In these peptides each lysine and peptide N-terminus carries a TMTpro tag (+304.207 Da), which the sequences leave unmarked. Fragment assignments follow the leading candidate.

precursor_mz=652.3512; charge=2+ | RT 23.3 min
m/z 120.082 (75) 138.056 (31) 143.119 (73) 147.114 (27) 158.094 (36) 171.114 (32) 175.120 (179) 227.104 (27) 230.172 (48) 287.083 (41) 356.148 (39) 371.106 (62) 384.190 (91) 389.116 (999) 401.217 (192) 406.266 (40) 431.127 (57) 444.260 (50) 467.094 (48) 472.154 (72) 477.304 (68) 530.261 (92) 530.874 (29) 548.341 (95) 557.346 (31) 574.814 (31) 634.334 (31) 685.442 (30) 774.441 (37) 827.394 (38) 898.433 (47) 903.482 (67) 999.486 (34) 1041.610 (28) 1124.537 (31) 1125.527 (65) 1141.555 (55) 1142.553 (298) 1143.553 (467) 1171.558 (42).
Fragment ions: y1 = 175.120, y3 = 401.217, y4 = 530.261, y7 = 827.394, y8 = 898.433, b1 = 406.266, b2 = 477.304, b3 = 548.341, b5 = 774.441, b6 = 903.482, y1-17 = 158.094, y3-17 = 384.190, int. PEE = 356.148
Ranking:
* TAAPEEPER (high)
Modifications: only the fixed ones; Chemical formula: C49[13C]7H91N13[15N]2O20; Precursor mass error: +10.6 ppm; Matched intensity: 27%; Cleavages seen: 6 of 8

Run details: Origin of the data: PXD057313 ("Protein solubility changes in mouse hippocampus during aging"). Sample origin: Mus musculus. Experimental condition: run type: fraction series; material: hippocampus; fraction: 12. Proteins were subjected to digestion with trypsin. Recorded with HCD fragmentation (instrument: Orbitrap Exploris 480).